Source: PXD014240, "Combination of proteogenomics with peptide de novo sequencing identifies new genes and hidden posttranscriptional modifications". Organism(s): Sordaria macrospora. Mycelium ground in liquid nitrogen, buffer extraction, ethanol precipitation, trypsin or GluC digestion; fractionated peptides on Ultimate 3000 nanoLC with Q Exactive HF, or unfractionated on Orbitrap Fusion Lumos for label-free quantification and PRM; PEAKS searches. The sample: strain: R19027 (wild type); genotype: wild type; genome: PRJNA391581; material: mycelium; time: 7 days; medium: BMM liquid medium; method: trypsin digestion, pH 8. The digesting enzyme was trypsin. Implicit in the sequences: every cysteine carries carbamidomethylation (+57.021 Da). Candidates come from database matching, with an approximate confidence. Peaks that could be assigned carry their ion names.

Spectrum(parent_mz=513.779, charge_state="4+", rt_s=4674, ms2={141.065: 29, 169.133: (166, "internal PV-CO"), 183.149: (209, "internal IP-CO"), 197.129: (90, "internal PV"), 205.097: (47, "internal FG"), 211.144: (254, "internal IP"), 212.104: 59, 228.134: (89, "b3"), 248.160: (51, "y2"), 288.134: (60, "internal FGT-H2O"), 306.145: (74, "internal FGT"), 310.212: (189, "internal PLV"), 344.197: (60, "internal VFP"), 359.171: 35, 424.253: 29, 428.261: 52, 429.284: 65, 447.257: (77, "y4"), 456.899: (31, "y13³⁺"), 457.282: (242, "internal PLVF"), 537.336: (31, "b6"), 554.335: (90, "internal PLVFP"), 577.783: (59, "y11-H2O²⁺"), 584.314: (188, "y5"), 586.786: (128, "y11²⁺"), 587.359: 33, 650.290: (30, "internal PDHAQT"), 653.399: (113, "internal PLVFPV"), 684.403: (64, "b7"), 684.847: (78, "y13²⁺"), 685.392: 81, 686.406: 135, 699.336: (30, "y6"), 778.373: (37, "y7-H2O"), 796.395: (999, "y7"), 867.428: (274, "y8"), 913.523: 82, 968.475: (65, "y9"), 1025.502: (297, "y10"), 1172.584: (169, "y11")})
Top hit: GGIPLVFPVFGTAPDHAQTK
Confidence: 99%
Other contenders: none in contention
Modifications: none
Calculated mass: 2051.0840 Da
Cleavages seen: 12 of 19
Taxon: Sordaria macrospora
Precursor neutral mass: 2051.087 Da